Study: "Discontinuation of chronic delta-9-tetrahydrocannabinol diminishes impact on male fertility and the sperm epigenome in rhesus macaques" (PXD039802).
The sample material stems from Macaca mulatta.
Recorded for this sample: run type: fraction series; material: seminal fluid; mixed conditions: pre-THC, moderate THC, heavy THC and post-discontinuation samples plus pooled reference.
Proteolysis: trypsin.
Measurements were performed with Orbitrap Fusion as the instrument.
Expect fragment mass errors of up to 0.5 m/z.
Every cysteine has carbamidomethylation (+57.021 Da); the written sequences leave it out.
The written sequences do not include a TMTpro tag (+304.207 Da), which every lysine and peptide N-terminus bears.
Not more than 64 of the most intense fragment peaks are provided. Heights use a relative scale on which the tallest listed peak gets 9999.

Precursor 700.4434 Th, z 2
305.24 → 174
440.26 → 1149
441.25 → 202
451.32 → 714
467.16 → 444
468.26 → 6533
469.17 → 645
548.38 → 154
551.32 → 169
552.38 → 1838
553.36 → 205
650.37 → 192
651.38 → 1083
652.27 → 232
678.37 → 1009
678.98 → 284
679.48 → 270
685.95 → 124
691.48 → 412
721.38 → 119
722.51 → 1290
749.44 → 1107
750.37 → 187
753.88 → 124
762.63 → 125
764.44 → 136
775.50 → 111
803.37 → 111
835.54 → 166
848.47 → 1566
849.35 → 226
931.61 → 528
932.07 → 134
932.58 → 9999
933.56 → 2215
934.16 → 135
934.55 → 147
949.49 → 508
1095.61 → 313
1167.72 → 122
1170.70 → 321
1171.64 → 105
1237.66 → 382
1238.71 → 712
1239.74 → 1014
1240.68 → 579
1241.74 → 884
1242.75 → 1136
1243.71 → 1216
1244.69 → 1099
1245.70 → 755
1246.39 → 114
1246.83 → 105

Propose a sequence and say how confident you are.
YPLAVTK
Confidence in the match: high
Other possibilities: none close

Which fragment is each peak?
440.26 (a1), 451.32 (y1), 468.26 (b1), 469.17 (b1+i), 552.38 (y2), 553.36 (y2+i), 651.38 (y3), 652.27 (y3+i), 678.37 (b3), 691.48 (parent-18^2), 722.51 (y4), 749.44 (b4), 750.37 (b4+i), 848.47 (b5), 849.35 (b5+i), 931.61 (b6-18), 932.58 (y6), 933.56 (y6+i), 949.49 (b6)

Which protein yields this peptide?
Amine oxidase (EGK_14339, G7MNG0), residues 624 to 630 (other genes whose proteins hold it: 1).

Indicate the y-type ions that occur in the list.
y1, y2, y3, y4 and y6.

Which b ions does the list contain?
b1, b3, b4, b5 and b6.